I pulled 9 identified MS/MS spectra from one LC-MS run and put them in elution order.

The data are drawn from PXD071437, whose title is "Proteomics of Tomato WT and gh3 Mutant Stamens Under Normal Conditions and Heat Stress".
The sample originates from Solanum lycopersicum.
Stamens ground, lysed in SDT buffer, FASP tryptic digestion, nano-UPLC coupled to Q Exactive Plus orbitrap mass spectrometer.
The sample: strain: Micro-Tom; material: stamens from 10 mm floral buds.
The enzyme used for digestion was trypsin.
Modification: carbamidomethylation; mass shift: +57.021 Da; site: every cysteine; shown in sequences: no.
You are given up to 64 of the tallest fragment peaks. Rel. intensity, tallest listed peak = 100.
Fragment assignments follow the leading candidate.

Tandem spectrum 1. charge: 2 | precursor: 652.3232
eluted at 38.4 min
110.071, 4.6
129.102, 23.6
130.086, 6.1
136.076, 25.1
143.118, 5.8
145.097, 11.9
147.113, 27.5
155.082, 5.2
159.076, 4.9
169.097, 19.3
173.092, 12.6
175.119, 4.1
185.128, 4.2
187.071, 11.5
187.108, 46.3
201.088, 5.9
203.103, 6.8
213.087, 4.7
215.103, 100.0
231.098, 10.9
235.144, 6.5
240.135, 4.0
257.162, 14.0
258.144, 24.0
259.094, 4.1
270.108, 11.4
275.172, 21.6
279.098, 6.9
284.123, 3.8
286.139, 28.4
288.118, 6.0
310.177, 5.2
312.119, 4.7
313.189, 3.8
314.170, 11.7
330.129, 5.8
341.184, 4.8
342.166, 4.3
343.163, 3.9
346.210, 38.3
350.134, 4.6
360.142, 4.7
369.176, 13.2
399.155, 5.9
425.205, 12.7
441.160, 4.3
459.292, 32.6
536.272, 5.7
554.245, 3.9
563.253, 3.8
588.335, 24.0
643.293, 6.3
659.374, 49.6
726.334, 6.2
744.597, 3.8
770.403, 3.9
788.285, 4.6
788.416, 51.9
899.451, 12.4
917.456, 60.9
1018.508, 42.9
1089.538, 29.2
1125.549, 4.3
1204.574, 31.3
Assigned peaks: 147.11 -> y1, 275.17 -> y2, 346.21 -> y3, 459.29 -> y4, 588.34 -> y5, 659.37 -> y6, 788.42 -> y7, 917.46 -> y8, 1018.51 -> y9, 1089.54 -> y10, 1204.57 -> y11, 215.10 -> b2, 286.14 -> b3, 129.10 -> y1-H2O, 130.09 -> y1-NH3, 257.16 -> y2-H2O, 770.40 -> y7-H2O, 899.45 -> y8-H2O, 536.27 -> y10-H2O^2, 369.18 -> b4-H2O, 187.11 -> a2, 258.14 -> a3, 145.10 -> internal-AT-CO, 155.08 -> internal-AT-H2O, 159.08 -> internal-DA-CO, 173.09 -> internal-AT, 185.13 -> internal-LA, 187.07 -> internal-DA, 201.09 -> internal-EA, 203.10 -> internal-TE-CO, 213.09 -> internal-TE-H2O, 231.10 -> internal-TE, 259.09 -> internal-EE, 270.11 -> internal-DAT-H2O, 288.12 -> internal-DAT, 312.12 -> internal-EEA-H2O, 313.19 -> internal-LAQ, 314.17 -> internal-AEL, 330.13 -> internal-EEA, 360.14 -> internal-TEE
Best match: VDATEEAELAQK
Chance of being right: 99%

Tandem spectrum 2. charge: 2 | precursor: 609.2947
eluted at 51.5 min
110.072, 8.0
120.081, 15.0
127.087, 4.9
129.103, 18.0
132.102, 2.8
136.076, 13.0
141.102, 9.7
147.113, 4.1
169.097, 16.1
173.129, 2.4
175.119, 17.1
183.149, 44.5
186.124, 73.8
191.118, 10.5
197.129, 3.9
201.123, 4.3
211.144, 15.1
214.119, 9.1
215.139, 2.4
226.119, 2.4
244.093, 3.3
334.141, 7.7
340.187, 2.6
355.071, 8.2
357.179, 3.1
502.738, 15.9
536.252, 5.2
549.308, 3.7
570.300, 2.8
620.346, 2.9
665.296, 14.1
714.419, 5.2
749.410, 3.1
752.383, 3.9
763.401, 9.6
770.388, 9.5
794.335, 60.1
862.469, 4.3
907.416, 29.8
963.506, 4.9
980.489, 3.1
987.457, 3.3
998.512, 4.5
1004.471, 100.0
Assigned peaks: 175.12 -> y1, 536.25 -> y4, 665.30 -> y5, 794.34 -> y6, 907.42 -> y7, 1004.47 -> y8, 502.74 -> y8^2, 214.12 -> b2, 987.46 -> y8-NH3, 186.12 -> a2, 183.15 -> internal-PI-CO, 197.13 -> internal-VP, 211.14 -> internal-PI, 340.19 -> internal-PIE
Best match: NVPIEEMTER
Chance of being right: 99%

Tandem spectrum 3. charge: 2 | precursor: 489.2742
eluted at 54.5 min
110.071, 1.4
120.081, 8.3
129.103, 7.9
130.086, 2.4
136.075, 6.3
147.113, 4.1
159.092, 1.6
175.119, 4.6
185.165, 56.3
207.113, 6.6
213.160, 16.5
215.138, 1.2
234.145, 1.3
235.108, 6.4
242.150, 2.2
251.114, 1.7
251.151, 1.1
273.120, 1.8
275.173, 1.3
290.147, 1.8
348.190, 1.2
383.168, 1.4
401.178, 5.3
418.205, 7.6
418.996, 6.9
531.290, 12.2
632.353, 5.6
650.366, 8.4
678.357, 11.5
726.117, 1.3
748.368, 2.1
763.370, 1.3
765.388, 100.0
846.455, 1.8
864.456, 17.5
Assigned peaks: 290.15 -> y2, 418.21 -> y3, 531.29 -> y4, 678.36 -> y5, 765.39 -> y6, 864.46 -> y7, 213.16 -> b2, 273.12 -> y2-NH3, 401.18 -> y3-NH3, 748.37 -> y6-NH3, 846.46 -> y7-H2O, 185.17 -> a2, 207.11 -> internal-SF-CO, 235.11 -> internal-SF, 242.15 -> internal-IQ, 348.19 -> internal-SFI, 120.08 -> imm(F)
Best match: IVSFIQRD
Chance of being right: 99%

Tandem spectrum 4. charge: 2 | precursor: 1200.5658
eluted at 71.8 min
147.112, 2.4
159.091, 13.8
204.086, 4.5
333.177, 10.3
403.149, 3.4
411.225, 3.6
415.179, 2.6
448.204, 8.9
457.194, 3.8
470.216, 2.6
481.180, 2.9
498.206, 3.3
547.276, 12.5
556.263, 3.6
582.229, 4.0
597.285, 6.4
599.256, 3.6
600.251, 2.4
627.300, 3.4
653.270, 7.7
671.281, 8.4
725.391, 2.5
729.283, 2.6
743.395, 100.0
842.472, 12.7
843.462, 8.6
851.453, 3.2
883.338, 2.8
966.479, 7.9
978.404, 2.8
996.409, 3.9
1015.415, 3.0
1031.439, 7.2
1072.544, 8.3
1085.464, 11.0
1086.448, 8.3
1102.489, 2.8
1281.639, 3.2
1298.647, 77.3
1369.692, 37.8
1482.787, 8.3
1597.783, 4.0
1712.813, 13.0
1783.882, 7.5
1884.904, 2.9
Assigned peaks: 147.11 -> y1, 333.18 -> y3, 448.20 -> y4, 547.28 -> y5, 743.40 -> y7, 842.47 -> y8, 1072.54 -> y10, 1298.65 -> y12, 1369.69 -> y13, 1482.79 -> y14, 1597.78 -> y15, 1712.81 -> y16, 1783.88 -> y17, 1884.90 -> y18, 415.18 -> b4, 1031.44 -> b10, 1102.49 -> b11, 725.39 -> y7-H2O, 1281.64 -> y12-NH3, 498.21 -> b5-H2O, 599.26 -> b6-H2O, 600.25 -> b6-NH3, 671.28 -> b7-NH3, 1085.46 -> b11-NH3, 403.15 -> internal-TADD, 411.23 -> internal-IAPE, 457.19 -> internal-PETE, 556.26 -> internal-PETEV, 597.29 -> internal-PVVDGE, 159.09 -> imm(W)
Best match: GNWGTTADDIAPETEVPVVDGEK
Chance of being right: 99%

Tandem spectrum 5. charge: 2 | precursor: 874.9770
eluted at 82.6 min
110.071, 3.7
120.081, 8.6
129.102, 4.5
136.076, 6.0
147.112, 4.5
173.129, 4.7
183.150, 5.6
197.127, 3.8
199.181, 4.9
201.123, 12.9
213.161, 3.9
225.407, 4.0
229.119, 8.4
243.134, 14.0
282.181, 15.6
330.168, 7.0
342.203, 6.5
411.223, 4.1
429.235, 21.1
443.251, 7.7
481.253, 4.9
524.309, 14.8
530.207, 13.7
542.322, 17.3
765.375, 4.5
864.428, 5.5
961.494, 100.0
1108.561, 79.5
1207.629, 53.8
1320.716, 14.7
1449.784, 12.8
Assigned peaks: 765.38 -> y7, 961.49 -> y9, 481.25 -> y9^2, 1108.56 -> y10, 1207.63 -> y11, 1320.72 -> y12, 201.12 -> b2, 429.24 -> b4, 542.32 -> b5, 282.18 -> b3-H2O, 411.22 -> b4-H2O, 524.31 -> b5-H2O, 173.13 -> a2, 197.13 -> internal-PV, 213.16 -> internal-IV, 229.12 -> internal-VE, 243.13 -> internal-EI, 330.17 -> internal-TVE, 342.20 -> internal-VEI, 443.25 -> internal-TVEI, 120.08 -> imm(F)
Best match: VTVEIVFPVSSESVTR
Chance of being right: 99%

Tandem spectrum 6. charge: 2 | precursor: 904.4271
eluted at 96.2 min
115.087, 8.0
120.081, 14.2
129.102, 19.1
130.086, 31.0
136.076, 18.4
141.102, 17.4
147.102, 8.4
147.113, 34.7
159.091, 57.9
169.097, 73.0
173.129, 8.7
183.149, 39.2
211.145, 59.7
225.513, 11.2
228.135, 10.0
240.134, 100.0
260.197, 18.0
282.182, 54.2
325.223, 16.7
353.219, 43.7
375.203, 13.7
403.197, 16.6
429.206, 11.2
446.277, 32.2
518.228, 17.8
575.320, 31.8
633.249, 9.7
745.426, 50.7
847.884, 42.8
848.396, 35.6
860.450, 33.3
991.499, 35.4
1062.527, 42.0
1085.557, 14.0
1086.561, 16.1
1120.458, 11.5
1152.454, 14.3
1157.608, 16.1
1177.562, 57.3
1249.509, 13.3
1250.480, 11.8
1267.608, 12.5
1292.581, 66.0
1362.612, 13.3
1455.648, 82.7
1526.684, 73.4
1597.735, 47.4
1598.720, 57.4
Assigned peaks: 147.11 -> y1, 260.20 -> y2, 446.28 -> y3, 575.32 -> y4, 745.43 -> y6, 860.45 -> y7, 991.50 -> y8, 1062.53 -> y9, 1177.56 -> y10, 1292.58 -> y11, 1455.65 -> y12, 1526.68 -> y13, 1597.74 -> y14, 847.88 -> y15^2, 211.15 -> b2, 282.18 -> b3, 353.22 -> b4, 1120.46 -> b11, 129.10 -> y1-H2O, 130.09 -> y1-NH3, 183.15 -> a2, 325.22 -> a4, 141.10 -> internal-PA-CO, 169.10 -> internal-PA, 240.13 -> internal-PAA, 403.20 -> internal-PAAY, 518.23 -> internal-PAAYD, 633.25 -> internal-PAAYDD, 136.08 -> imm(Y), 159.09 -> imm(W)
Best match: LPAAYDDAMDGLEWLK
Chance of being right: 90%

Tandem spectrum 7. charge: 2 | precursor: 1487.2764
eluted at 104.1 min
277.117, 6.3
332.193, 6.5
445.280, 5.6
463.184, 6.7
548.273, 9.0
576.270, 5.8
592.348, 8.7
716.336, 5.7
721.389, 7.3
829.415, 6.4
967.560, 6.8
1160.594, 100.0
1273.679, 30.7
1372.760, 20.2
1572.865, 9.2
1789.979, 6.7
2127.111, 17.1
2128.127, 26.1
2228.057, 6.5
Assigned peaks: 332.19 -> y3, 445.28 -> y4, 592.35 -> y5, 721.39 -> y6, 1160.59 -> y10, 1273.68 -> y11, 1372.76 -> y12, 1572.87 -> y14, 2127.11 -> y19, 277.12 -> b2, 463.18 -> b4, 576.27 -> b5, 829.42 -> b8-H2O, 548.27 -> a5, 2128.13 -> y19 13C
Best match: FEEGIIGTPQLTDSIVLPENVEFLGQK
Chance of being right: 90%

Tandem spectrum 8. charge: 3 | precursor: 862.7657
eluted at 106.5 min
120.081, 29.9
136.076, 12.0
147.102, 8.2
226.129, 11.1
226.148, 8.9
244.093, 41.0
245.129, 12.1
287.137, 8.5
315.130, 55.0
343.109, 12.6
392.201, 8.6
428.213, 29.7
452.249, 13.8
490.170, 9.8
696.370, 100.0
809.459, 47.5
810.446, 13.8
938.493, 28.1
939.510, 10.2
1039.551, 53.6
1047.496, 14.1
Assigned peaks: 452.25 -> y4, 696.37 -> y6, 809.46 -> y7, 938.49 -> y8, 1039.55 -> y9, 244.09 -> b3, 315.13 -> b4, 428.21 -> b5, 1047.50 -> b10, 287.14 -> a4, 245.13 -> internal-PF, 120.08 -> imm(F)
Best match: GDAAIIQCAFVSSQVTELPFFASK
Chance of being right: 90%

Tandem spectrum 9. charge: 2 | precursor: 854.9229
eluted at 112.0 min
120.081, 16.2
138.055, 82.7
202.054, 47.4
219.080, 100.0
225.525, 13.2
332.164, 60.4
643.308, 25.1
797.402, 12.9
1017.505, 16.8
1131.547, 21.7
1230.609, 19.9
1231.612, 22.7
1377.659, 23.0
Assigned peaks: 643.31 -> y5, 1017.51 -> y8, 1131.55 -> y9, 1230.61 -> y10, 219.08 -> b2, 332.16 -> b3, 120.08 -> imm(F), 1231.61 -> y10 13C
Best match: AM[Oxidation]LFVNFNIFDSFK
Chance of being right: 90%